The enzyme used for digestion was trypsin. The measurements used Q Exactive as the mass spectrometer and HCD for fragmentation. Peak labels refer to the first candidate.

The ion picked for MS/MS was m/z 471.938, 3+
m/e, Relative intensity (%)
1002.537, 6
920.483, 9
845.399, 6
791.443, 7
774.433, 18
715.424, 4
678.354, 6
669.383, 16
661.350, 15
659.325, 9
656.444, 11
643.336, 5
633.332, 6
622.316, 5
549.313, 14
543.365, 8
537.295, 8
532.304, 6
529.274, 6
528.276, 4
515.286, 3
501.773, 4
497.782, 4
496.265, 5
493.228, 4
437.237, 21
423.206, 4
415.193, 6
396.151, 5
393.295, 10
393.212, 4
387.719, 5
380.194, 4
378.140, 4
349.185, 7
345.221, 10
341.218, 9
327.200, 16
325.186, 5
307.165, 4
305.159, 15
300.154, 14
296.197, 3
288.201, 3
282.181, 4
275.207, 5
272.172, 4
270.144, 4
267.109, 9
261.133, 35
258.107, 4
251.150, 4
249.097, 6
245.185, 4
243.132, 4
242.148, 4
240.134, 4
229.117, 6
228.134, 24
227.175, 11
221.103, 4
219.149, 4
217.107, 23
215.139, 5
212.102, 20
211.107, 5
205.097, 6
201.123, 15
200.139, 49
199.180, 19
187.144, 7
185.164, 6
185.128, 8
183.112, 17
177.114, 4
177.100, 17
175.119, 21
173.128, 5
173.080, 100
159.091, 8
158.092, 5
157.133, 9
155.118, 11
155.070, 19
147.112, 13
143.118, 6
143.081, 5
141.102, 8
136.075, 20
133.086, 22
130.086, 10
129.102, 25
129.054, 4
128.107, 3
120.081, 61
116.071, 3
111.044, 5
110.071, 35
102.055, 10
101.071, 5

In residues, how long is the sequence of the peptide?
It has 12 residues.

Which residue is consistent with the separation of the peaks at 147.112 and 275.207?
The match is lysine (K): gap 128.095, residue mass 128.095.

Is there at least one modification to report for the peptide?
Nope.

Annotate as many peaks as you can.
147.112 → y1 +K
275.207 → y2 +K
532.304 → y4 +QE
661.350 → y5 +E
774.433 → y6 +L
387.719 → y6^2
1002.537 → y8 +DI
501.773 → y8^2
537.295 → y9^2 +A
228.134 → b2 +NL
341.218 → b3 +L
129.102 → y1-H2O
130.086 → y1-NH3
515.286 → y4-NH3
643.336 → y5-H2O
211.107 → b2-NH3
200.139 → a2
101.071 → imm(Q)
102.055 → imm(E)

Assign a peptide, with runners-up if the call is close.
NLLADILEQEKK
Match confidence: 99%